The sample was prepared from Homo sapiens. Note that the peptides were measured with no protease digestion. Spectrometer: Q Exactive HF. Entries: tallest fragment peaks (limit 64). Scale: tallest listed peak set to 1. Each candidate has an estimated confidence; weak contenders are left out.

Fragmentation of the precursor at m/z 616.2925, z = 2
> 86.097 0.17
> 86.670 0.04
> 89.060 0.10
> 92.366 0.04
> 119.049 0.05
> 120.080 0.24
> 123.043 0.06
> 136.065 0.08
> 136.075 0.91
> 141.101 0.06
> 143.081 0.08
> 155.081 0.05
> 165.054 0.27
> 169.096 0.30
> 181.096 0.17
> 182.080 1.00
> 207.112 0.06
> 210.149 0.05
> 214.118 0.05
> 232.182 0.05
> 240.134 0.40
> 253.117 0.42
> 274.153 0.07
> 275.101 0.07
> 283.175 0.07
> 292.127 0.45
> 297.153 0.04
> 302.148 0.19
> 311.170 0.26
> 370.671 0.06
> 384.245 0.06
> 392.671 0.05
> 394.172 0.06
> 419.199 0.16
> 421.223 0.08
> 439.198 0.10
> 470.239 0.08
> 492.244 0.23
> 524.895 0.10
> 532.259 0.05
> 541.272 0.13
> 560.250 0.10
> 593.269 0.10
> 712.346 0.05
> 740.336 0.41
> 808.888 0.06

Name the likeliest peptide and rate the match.
YQFPGFPAAAY, 99%

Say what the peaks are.
Imm-F 120.08; Imm-Y 136.08; internal-PA-CO 141.10; internal-AA 143.08; internal-PG 155.08; internal-PA 169.10; y1 182.08; internal-AAA 214.12; internal-PAA 240.13; y2 253.12; b2-NH3 275.10; b2 292.13; internal-FPG 302.15; internal-PAAA 311.17; b3 439.20; internal-PGFPA 470.24; y5 492.24; internal-PGFPAA 541.27; b5 593.27; a6 712.35; b6 740.34

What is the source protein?
RNA-binding protein Musashi homolog 2 (MSI2, Q96DH6), residues 239 to 249.

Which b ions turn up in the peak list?
b2, b3, b5 and b6.

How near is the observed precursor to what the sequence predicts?
Referenced to the computed m/z of 616.2928, the error is -0.4 ppm.